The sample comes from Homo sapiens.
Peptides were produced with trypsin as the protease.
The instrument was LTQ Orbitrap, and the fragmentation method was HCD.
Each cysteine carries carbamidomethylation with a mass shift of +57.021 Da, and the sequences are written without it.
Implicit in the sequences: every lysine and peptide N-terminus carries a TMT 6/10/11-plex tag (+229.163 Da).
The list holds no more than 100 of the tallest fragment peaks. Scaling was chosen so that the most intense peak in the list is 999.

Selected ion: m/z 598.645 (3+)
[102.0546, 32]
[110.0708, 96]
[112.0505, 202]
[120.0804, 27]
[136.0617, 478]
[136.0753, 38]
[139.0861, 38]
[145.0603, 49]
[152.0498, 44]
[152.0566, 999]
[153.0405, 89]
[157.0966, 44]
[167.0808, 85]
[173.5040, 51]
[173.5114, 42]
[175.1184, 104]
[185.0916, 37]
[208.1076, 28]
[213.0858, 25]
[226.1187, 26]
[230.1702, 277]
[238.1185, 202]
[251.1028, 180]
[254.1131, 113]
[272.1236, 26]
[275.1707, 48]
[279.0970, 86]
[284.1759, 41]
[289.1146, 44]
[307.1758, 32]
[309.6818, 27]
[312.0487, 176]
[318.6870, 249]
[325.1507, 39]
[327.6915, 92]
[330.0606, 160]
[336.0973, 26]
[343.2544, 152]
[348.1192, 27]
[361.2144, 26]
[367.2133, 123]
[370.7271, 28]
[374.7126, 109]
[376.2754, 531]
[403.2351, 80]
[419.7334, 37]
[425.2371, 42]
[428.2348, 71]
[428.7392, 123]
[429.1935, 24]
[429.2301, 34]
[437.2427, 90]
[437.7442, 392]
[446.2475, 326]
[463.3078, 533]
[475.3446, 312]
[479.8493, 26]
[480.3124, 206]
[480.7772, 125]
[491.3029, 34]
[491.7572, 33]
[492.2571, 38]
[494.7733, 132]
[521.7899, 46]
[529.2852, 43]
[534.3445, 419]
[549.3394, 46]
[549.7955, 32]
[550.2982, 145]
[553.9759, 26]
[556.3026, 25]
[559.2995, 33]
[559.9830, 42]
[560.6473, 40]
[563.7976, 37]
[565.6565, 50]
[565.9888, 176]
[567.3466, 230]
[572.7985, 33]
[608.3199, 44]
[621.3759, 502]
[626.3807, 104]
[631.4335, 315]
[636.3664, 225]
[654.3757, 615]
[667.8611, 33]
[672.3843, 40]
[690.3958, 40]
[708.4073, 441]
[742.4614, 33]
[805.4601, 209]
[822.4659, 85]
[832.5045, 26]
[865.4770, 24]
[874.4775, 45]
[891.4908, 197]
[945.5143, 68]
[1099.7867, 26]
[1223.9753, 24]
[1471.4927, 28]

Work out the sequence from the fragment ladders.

In neutral form, the 3+ precursor at m/z 598.645 has a mass of 1792.913 Da.

y series from the C-terminal end, starting value H2O + H+ (19.018):
y1 376.2754: +357.2576 = K(+229.16)
y2 463.3078: +87.0324 = S
y3 534.3445: +71.0367 = A
y4 621.3759: +87.0314 = S
y5 708.4073: +87.0314 = S
y6 805.4601: +97.0528 = P
Gap from the last y ion to MH+: 988.46 = an unread stretch

b series, reading in from the N-terminus, initial value a proton (1.007):
b1 343.2544: +342.2471 = L/I with the terminal +229.16
b2 480.3124: +137.0580 = H
b3 567.3466: +87.0342 = S
b4 654.3757: +87.0291 = S
b6 822.4659: +168.0902 = possibly A + P (order not shown)

Joining the ladders at b 822.4659 and y 805.4601: 167.00 = S(+79.97)

Partial sequence: LHSS[168.0902]S(ph)PSSASK. L = Leu or Ile.

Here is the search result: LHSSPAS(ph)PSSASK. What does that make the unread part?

Gap 168.0902 -> PA (168.090)
Its calculated mass is 1792.913 Da, and the precursor gives 1792.913.

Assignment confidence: almost certain, 99%
Labelled peaks:
376.2754	y1
463.3078	y2
534.3445	y3
621.3759	y4
708.4073	y5
805.4601	y6
403.2351	y6(2+)
343.2544	b1
480.3124	b2
567.3466	b3
284.1759	b3(2+)
654.3757	b4
327.6915	b4(2+)
822.4659	b6
690.3958	y5-18
874.4775	y7-98
437.7442	y7-98(2+)
945.5143	y8-98
521.7899	y9-98(2+)
549.3394	b3-18
275.1707	b3-18(2+)
636.3664	b4-18
318.6870	b4-18(2+)
367.2133	b5-18(2+)
891.4908	b7-98
446.2475	b7-98(2+)
494.7733	b8-98(2+)
626.3807	a4
565.9888	prec-98(3+)
157.0966	int(SP-28)
167.0808	int(SP-18)
185.0916	int(SP)
254.1131	int(SSP-18)
272.1236	int(SSP)
336.0973	int(PAS(ph))
110.0708	immonium H
230.1702	cleaved tag